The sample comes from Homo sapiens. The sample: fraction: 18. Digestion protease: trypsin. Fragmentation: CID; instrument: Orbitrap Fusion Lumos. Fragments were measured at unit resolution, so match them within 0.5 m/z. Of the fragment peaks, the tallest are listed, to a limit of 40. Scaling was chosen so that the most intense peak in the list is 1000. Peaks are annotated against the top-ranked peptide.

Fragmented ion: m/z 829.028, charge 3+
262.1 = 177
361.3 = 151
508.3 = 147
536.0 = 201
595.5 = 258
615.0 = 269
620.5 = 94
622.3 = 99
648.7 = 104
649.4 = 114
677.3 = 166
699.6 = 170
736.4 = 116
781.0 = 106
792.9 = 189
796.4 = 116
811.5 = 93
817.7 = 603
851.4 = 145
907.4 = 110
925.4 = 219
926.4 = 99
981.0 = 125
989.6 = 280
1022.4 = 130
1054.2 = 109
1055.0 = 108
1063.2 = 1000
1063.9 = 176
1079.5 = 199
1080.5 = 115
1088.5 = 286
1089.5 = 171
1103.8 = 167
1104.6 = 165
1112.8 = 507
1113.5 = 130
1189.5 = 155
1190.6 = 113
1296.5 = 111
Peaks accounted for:
262.1: y(2)
361.3: y(3)
508.3: y(4)
622.3: y(5)
736.4: y(6)
851.4: y(7)
1022.4: y(9)
1079.5: y(10)
620.5: y(11)++
1296.5: y(12)
648.7: y(12)++
699.6: y(13)++
781.0: y(14)++
677.3: b(4)
925.4: b(6)
1088.5: b(7)
1189.5: b(8)
817.7: b(13)++
989.6: b(16)++
1063.2: b(17)++
1112.8: b(18)++
907.4: b(6)-H2O
796.4: a(5)
926.4: b(6) isotope
1080.5: y(10) isotope
1089.5: b(7) isotope
1190.6: b(8) isotope
Candidate: [TMT6plex]-TC[Carbamidomethyl]DAFTYTGC[Carbamidomethyl]GGNDNNFVSR (0.99)
Elemental formula: C100[13C]4H154N29[15N]O37S2
Bond coverage: 13 of 19
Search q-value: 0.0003
Protein match: Tissue factor pathway inhibitor 2 (TFPI2, P48307)
Location: 182-201
Residues whose order the peaks leave open: T1-A4, F5-T6, G12-N13, S19-R20